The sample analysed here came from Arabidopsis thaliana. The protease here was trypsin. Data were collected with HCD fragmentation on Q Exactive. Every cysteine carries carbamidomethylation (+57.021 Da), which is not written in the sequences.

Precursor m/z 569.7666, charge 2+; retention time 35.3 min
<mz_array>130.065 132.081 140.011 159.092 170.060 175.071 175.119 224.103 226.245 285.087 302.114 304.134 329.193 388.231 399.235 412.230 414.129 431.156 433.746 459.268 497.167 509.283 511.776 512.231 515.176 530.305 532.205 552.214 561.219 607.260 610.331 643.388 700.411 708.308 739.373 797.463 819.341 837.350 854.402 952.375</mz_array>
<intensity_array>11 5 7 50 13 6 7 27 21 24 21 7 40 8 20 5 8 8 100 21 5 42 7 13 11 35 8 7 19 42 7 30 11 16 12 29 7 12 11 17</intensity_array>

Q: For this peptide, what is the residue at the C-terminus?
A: R (arginine).

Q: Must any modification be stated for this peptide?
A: Yes. Modification entry: phosphorylation on S3.

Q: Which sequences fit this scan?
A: SSS[+79.9663]PGLAAAAAR 99%

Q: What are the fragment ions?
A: y1 at 175.119; y4 at 388.231; y5 at 459.268; y6 at 530.305; y7 at 643.388; y8 at 700.411; y9 at 797.463; y9++ at 399.235; b2 at 175.071; y10-H3PO4++ at 433.746